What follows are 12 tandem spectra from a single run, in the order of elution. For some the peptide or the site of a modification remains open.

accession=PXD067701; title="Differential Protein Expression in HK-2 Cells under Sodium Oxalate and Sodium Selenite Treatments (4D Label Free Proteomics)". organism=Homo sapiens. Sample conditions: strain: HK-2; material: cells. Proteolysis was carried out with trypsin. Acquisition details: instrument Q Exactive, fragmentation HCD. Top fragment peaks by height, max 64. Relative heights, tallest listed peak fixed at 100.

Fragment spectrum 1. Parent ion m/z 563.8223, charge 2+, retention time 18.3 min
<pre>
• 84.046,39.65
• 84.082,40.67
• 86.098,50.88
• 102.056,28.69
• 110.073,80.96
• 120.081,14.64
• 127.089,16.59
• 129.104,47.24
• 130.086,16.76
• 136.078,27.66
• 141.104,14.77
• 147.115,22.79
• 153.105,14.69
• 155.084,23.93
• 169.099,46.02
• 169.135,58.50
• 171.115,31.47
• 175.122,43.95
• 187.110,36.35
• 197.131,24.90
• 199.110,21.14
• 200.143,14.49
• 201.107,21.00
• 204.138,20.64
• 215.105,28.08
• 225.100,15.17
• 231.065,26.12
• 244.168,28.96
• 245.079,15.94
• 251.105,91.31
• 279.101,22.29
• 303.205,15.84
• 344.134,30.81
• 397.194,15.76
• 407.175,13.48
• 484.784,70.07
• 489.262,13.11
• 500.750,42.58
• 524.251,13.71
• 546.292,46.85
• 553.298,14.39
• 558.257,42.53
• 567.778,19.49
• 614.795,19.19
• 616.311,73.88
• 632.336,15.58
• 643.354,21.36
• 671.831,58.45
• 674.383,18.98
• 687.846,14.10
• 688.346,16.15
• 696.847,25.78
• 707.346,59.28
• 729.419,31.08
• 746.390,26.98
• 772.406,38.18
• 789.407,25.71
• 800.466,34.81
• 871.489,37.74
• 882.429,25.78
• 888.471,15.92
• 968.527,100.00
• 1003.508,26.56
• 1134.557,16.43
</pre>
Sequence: TGPAAAQVQVGK, probability 0.90
Formula: C48H83N15O16
Mass error: +14.0 ppm
Source protein: Treacle protein (TCOF1, Q13428)
Protein's organism: Homo sapiens
Observed mass: 1125.630 Da
Peak identities: 84.046 (Q-NH3 immonium), 84.082 (K-NH3 immonium), 129.104 (y1-H2O), 130.086 (y1-NH3), 147.115 (y1), 187.110 (y2-NH3), 204.138 (y2), 303.205 (y3), 484.784 (y10 2+), 729.419 (y7), 800.466 (y8), 871.489 (y9)

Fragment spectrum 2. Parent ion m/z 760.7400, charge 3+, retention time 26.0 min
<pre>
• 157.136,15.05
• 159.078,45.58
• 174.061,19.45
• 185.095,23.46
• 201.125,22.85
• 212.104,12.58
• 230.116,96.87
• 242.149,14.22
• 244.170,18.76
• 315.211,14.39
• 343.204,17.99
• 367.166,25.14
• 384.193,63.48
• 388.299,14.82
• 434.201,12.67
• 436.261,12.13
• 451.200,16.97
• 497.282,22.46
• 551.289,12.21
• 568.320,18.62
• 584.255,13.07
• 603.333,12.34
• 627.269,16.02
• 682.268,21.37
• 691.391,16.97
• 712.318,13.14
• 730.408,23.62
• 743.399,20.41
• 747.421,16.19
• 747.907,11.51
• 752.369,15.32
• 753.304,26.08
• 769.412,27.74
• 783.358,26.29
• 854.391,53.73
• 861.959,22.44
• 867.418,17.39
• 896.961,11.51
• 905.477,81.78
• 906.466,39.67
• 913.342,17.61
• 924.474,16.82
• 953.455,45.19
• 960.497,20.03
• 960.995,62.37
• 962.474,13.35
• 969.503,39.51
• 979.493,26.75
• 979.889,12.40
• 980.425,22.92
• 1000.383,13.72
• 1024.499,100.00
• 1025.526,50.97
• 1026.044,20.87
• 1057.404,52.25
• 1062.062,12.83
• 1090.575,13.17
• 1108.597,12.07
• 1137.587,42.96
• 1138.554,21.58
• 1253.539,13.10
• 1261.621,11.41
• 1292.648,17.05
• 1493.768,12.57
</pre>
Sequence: SAALQSTQSQEEFKLEDLKK, probability 0.90
Formula: C98H162N26O36
Mass error: +14.8 ppm
Source protein: Axin interactor, dorsalization-associated protein (AIDA, Q96BJ3)
Protein's organism: Homo sapiens
Observed mass: 2279.198 Da
Peak identities: 159.078 (b2), 212.104 (b3-H2O), 230.116 (b3), 343.204 (b4), 388.299 (y3), 861.959 (y14 2+), 896.961 (y15-NH3 2+), 905.477 (y15 2+), 960.497 (y16-H2O 2+), 960.995 (y16-NH3 2+), 969.503 (y16 2+), 1026.044 (y17 2+)

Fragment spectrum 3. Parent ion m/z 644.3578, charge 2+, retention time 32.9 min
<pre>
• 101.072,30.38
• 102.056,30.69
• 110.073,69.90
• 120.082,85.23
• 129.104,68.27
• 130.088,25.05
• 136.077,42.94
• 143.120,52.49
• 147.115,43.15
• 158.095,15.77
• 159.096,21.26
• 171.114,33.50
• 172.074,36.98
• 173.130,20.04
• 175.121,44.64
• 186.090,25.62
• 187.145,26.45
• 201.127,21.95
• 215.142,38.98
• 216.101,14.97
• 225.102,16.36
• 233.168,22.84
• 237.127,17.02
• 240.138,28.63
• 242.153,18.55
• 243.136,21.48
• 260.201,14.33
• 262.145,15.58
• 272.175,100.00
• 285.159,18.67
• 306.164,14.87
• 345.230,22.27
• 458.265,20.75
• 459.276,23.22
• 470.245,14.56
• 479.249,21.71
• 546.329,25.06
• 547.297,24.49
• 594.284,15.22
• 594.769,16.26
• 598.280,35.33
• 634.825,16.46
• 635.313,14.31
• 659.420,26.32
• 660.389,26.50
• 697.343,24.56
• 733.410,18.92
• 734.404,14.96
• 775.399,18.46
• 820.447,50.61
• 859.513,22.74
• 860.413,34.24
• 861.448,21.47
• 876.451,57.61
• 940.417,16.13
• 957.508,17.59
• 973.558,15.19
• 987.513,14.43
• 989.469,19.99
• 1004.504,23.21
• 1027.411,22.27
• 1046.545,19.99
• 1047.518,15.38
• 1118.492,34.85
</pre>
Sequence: ANENSLLSAQLK, probability 0.90
Formula: C54H94N16O20
Mass error: +14.0 ppm
Source protein: Bifunctional heparan sulfate N-deacetylase/N-sulfotransferase 1 (NDST1, P52848)
Protein's organism: Homo sapiens
Observed mass: 1286.701 Da
Peak identities: 101.072 (Q immonium), 102.056 (E immonium), 129.104 (y1-H2O), 130.088 (y1-NH3), 147.115 (y1), 158.095 (a2), 186.090 (b2), 260.201 (y2), 546.329 (y5), 659.420 (y6), 973.558 (y9)

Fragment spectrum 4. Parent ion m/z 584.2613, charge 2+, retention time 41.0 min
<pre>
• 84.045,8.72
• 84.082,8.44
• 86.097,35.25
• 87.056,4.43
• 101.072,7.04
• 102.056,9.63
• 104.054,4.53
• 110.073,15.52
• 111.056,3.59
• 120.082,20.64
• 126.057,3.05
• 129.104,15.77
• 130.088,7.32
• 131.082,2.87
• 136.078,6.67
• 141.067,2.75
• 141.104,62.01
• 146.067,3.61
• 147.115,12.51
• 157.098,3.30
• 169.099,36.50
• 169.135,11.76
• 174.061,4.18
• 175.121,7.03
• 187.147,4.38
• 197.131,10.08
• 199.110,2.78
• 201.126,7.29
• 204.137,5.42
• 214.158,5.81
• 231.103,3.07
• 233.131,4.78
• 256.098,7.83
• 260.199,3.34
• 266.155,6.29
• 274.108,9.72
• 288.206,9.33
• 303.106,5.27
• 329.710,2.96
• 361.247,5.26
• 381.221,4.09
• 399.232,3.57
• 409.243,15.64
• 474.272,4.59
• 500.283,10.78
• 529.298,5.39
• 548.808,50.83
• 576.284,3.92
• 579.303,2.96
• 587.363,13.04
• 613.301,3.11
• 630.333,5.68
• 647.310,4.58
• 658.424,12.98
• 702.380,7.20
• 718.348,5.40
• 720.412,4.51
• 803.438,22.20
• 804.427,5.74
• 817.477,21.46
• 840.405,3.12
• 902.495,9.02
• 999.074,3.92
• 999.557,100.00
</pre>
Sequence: [Acetyl]-MEFAAENEGK, probability 0.90
Formula: C49H74N12O19S
Mass error: +14.3 ppm
Source protein: Box C/D snoRNA protein 1 (ZNHIT6, Q9NWK9)
Protein's organism: Homo sapiens
Observed mass: 1166.508 Da
Peak identities: 84.045 (E-H2O immonium), 84.082 (K-NH3 immonium), 87.056 (N immonium), 102.056 (E immonium), 104.054 (M immonium), 120.082 (F immonium), 129.104 (y1-H2O), 130.088 (y1-NH3), 146.067 (a1), 147.115 (y1), 174.061 (b1), 204.137 (y2), 303.106 (b2), 647.310 (y6), 718.348 (y7)

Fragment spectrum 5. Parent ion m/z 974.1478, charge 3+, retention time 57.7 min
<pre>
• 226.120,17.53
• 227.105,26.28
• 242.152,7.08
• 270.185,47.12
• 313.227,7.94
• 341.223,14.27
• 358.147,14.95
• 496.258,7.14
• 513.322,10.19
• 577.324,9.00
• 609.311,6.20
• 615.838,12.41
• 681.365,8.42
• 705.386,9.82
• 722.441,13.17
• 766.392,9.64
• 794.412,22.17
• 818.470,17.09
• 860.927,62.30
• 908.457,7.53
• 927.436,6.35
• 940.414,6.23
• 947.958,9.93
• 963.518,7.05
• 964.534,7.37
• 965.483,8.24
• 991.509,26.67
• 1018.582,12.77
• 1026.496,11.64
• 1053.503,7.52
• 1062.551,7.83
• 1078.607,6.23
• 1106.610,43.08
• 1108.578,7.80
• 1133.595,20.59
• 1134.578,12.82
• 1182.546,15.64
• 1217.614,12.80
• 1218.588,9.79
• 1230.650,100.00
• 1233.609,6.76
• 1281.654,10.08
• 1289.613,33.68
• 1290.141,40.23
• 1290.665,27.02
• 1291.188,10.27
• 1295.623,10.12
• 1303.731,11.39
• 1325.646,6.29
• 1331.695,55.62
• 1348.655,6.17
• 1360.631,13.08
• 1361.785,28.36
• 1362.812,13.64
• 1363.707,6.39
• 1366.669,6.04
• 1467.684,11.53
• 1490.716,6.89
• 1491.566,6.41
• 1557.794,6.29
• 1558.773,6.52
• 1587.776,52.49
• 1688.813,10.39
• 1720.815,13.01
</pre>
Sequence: MC[Carbamidomethyl]LAHSAGVVPTSQSLADMQDHAPAIGR, probability 0.60
Observed mass: 2919.422 Da
Peak identities: 513.322 (y5), 947.958 (y18 2+), 1026.496 (b10)

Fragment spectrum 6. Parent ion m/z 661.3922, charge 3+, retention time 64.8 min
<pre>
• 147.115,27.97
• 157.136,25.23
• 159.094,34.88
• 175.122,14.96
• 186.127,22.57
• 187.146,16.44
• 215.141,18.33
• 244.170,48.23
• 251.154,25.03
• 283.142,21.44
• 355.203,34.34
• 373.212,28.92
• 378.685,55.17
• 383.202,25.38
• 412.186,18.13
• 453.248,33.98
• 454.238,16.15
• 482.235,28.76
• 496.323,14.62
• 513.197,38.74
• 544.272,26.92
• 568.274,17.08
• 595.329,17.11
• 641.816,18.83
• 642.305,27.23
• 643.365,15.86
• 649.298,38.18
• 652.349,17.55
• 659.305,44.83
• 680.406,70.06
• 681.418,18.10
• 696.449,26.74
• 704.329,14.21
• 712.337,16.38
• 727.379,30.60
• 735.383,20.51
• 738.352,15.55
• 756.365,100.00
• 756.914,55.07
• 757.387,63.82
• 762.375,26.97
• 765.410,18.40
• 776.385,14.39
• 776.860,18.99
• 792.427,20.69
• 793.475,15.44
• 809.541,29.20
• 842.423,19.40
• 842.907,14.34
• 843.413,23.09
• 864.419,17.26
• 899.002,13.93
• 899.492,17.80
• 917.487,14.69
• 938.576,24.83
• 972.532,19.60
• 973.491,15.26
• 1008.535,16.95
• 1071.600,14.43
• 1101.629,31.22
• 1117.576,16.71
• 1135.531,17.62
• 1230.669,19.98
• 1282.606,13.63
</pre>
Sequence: GKLEEAHPTLIIPPLPEK, probability 0.90
Formula: C92H152N22O26
Mass error: +15.1 ppm
Source protein: Sorting nexin-7 (SNX7, Q9UNH6)
Protein's organism: Homo sapiens
Observed mass: 1981.155 Da
Peak identities: 147.115 (y1), 186.127 (b2), 355.203 (y3-H2O), 373.212 (y3), 383.202 (b7 2+), 595.329 (b11 2+), 643.365 (b12-NH3 2+), 680.406 (y6), 765.410 (b7), 793.475 (y7), 899.002 (y16 2+)

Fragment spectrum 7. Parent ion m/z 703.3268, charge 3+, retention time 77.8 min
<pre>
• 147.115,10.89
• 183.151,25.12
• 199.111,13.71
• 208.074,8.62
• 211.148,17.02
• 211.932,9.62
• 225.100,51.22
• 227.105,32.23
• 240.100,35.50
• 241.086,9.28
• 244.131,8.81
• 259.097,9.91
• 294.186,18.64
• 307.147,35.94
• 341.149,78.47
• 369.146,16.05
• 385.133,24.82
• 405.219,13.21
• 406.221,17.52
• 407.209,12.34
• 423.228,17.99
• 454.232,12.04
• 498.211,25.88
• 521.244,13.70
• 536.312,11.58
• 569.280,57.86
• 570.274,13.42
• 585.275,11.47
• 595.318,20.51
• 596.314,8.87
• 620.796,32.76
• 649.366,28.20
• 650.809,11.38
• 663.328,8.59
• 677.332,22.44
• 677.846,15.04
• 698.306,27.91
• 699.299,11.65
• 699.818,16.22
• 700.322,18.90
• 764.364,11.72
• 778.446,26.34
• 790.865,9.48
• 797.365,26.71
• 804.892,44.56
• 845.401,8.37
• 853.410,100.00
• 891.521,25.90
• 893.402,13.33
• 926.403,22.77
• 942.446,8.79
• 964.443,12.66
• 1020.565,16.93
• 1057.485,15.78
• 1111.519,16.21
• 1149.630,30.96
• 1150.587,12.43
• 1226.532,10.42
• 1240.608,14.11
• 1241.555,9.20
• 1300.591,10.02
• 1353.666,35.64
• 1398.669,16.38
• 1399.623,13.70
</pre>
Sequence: NEQDFYAAVDDFRNEFK, probability 0.90
Formula: C94H130N24O32
Mass error: +14.3 ppm
Source protein: Protein ECT2 (ECT2, Q9H8V3)
Protein's organism: Homo sapiens
Observed mass: 2106.959 Da
Peak identities: 147.115 (y1), 294.186 (y2), 405.219 (y3-H2O), 423.228 (y3), 585.275 (y9 2+), 620.796 (y10 2+), 1240.608 (y10)
Probably co-isolated: SHC[Carbamidomethyl]IAEVEKDAIPENLPPLTADFAEDKDVC[Carbamidomethyl]K, charge 5, m/z 703.15; its peaks: 225.100 (b2), 307.147 (y2), 385.133 (b3), 521.244 (y4), 764.364 (y6), 797.365 (b7), 1111.519 (y9), 1353.666 (b12)

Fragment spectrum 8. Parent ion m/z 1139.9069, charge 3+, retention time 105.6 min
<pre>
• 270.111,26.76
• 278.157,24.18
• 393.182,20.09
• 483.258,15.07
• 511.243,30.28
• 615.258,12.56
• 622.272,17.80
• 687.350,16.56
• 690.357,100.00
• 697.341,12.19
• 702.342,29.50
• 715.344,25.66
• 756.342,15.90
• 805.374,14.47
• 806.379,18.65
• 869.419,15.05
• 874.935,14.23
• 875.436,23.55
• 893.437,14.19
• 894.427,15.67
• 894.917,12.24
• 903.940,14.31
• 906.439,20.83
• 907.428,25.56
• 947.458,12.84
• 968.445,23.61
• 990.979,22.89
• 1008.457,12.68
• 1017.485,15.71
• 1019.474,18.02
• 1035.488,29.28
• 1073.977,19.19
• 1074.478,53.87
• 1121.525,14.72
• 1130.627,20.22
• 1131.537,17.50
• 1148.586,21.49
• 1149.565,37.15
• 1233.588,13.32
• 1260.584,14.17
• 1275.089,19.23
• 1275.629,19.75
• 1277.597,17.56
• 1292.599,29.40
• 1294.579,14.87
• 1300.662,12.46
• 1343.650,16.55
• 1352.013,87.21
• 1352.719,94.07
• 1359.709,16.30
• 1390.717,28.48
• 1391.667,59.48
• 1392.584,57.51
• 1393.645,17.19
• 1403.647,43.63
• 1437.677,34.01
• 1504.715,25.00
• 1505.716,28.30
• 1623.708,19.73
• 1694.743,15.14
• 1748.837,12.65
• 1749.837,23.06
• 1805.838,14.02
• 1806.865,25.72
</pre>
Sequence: GFPGDAGLPGPPGFLGPPGPAGTPGQIDC[Carbamidomethyl]DTDVKR, probability 0.90
Formula: C151H229N41O48S
Mass error: +15.5 ppm
Source protein: Collagen alpha-2(IV) chain (COL4A2, P08572)
Protein's organism: Homo sapiens
Observed mass: 3416.699 Da
Peak identities: 687.350 (a8), 697.341 (b8-H2O), 702.342 (y12 2+), 715.344 (b8), 869.419 (b10), 990.979 (y19 2+), 1008.457 (y8), 1019.474 (y20 2+), 1121.525 (y9), 1149.565 (y22 2+), 1343.650 (y27-NH3 2+), 1403.647 (y12), 1504.715 (y13), 1505.716 (y13 isotope)

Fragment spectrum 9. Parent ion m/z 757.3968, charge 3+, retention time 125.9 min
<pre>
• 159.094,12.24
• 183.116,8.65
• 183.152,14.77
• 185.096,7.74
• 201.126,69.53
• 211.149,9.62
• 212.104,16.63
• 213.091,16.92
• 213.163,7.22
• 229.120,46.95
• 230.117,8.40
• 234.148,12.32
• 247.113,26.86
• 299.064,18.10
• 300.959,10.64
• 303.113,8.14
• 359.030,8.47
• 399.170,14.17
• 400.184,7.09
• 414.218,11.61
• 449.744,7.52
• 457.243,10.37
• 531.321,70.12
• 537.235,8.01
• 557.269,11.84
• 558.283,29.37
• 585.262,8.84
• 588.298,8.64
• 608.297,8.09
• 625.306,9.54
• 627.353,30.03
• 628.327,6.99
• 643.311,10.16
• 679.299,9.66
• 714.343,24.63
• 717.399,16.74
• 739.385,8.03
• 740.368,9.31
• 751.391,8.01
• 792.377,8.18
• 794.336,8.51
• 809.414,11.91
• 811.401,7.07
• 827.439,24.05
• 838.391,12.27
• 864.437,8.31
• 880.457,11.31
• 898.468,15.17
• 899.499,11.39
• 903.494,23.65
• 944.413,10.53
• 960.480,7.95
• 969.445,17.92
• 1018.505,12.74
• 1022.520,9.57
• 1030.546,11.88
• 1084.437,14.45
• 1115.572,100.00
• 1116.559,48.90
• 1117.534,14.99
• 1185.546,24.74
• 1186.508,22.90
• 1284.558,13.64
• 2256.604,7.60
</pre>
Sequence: ASEGAQVALAASVPDWWPTVSK, probability 0.90
Formula: C103H156N26O32
Mass error: +13.5 ppm
Source protein: Iron-sulfur cluster assembly factor IBA57, mitochondrial (IBA57, Q5T440)
Protein's organism: Homo sapiens
Observed mass: 2269.169 Da
Peak identities: 159.094 (W immonium), 212.104 (internal AAS-H2O), 230.117 (internal AAS), 234.148 (y2), 399.170 (internal PDW), 531.321 (y5), 558.283 (y9 2+), 625.306 (b7-H2O), 643.311 (b7), 714.343 (b8), 717.399 (y6), 751.391 (precursor-H2O 3+), 809.414 (b9-H2O), 827.439 (b9), 880.457 (b10-H2O), 898.468 (b10), 903.494 (y7), 1018.505 (y8), 1115.572 (y9)

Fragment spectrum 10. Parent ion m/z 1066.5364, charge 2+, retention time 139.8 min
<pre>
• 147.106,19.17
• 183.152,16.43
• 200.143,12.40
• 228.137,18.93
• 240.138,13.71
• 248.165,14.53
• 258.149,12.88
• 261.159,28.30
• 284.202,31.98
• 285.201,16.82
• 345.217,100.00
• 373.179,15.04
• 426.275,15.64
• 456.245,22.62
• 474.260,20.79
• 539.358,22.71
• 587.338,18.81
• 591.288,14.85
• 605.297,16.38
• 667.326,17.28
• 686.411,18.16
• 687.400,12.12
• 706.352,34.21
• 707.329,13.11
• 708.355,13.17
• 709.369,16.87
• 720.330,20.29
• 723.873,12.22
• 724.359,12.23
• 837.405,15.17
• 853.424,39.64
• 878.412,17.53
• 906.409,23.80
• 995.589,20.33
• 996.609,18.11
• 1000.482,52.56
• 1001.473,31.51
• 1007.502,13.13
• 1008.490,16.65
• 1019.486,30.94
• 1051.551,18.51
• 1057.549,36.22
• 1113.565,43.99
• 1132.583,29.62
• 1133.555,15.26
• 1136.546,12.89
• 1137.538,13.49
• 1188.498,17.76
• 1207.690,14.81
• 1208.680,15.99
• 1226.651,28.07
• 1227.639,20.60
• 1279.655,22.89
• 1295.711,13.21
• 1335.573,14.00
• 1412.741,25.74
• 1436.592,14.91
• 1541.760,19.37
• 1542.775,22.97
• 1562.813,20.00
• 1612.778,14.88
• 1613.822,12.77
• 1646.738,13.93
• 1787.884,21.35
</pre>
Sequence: KEDFAEWLLFFTNTENK, probability 0.99
Formula: C100H142N22O30
Mass error: +15.0 ppm
Source protein: Calcium uptake protein 2, mitochondrial (MICU2, Q8IYU8)
Protein's organism: Homo sapiens
Observed mass: 2131.058 Da
Peak identities: 240.138 (b2-H2O), 258.149 (b2), 261.159 (y2), 373.179 (b3), 591.288 (b5), 605.297 (y5), 706.352 (y6), 720.330 (b6), 853.424 (y7), 878.412 (a7), 906.409 (b7), 1000.482 (y8), 1001.473 (b8-H2O), 1019.486 (b8), 1057.549 (precursor-H2O 2+), 1113.565 (y9), 1132.583 (b9), 1226.651 (y10), 1279.655 (b10), 1412.741 (y11), 1541.760 (y12), 1542.775 (y12 isotope)

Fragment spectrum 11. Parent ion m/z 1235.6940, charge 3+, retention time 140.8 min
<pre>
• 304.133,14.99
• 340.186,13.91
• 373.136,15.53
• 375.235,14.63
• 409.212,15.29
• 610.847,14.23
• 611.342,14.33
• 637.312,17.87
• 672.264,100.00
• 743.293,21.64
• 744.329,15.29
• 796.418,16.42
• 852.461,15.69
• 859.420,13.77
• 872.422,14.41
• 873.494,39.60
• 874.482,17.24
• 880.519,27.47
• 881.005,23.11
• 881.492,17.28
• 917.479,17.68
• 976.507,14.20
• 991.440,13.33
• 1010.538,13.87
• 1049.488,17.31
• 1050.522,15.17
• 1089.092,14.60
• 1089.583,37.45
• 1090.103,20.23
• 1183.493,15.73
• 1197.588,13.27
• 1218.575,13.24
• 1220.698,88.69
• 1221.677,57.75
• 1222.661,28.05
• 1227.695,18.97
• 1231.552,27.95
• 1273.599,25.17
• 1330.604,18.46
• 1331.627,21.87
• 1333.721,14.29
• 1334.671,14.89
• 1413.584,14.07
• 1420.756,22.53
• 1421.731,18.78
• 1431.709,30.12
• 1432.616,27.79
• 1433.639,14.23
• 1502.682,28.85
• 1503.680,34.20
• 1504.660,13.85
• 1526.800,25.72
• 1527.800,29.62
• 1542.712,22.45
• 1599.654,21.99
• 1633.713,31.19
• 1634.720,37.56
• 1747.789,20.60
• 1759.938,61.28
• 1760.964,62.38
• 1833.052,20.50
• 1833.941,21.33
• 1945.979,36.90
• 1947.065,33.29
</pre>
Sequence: IAELEMGLLHLQQNIEIPEISLPIHPMITNVAK, probability 0.60
Observed mass: 3704.060 Da
Peak identities: 610.847 (b11 2+), 852.461 (b15 2+), 873.494 (y8), 1010.538 (y9), 1089.583 (b10-H2O), 1220.698 (y11), 1760.964 (y31 2+)

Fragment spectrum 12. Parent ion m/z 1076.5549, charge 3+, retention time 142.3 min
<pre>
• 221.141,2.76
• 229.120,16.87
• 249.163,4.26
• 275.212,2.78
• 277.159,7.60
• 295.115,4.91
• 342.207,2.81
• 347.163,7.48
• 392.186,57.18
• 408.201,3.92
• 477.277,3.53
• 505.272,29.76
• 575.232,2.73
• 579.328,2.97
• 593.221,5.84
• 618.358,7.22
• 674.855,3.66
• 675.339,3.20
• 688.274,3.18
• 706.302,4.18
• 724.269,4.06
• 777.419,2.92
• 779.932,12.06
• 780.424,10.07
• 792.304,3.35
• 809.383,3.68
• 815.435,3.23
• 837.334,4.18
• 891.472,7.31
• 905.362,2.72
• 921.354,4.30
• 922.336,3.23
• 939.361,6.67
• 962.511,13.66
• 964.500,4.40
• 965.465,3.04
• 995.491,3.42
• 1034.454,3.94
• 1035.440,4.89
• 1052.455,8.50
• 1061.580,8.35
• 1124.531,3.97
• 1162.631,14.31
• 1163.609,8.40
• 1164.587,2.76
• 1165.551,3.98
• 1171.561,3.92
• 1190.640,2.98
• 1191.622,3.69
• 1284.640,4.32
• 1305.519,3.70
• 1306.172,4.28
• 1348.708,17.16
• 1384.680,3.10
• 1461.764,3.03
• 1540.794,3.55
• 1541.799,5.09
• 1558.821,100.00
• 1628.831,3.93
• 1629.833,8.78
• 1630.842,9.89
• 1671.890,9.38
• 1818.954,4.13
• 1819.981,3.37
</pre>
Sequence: DLYLISQMDSDQFIPIWTVANMEEIKK, probability 0.99
Formula: C146H227N33O45S2
Mass error: +15.4 ppm
Source protein: La-related protein 4 (LARP4, Q71RC2)
Protein's organism: Homo sapiens
Observed mass: 3226.643 Da
Peak identities: 229.120 (b2), 249.163 (internal LY-CO), 275.212 (y2), 277.159 (internal LY), 392.186 (b3), 477.277 (a4), 505.272 (b4), 618.358 (b5), 674.855 (y11 2+), 777.419 (y6), 779.932 (y13 2+), 815.435 (b7-H2O), 891.472 (y7), 962.511 (y8), 964.500 (b8), 1061.580 (y9), 1162.631 (y10), 1348.708 (y11), 1541.799 (y13-NH3), 1558.821 (y13)